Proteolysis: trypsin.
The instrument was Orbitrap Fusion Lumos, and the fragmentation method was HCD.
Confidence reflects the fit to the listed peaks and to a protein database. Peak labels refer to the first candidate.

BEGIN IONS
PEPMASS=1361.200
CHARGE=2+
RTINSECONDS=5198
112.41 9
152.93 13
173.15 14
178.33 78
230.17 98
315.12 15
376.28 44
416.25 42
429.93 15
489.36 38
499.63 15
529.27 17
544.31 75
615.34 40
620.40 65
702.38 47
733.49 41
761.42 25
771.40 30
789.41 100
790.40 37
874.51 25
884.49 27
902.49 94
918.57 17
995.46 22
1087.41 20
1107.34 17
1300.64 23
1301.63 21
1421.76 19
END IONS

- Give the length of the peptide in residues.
  Residues: 20.

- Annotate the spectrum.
  230.17 → whole tag
376.28 → y1
416.25 → b1
489.36 → y2
544.31 → b2
615.34 → b3
620.40 → y3
702.38 → b4
733.49 → y4
771.40 → b5-H2O
789.41 → b5
874.51 → a6
884.49 → b6-H2O
902.49 → b6
918.57 → y6
1300.64 → b10
1421.76 → y10

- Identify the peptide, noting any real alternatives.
  (+229.16)-WQASSLPADDLC(+57.02)TENAIMLK(+229.16)
Match probability: 99%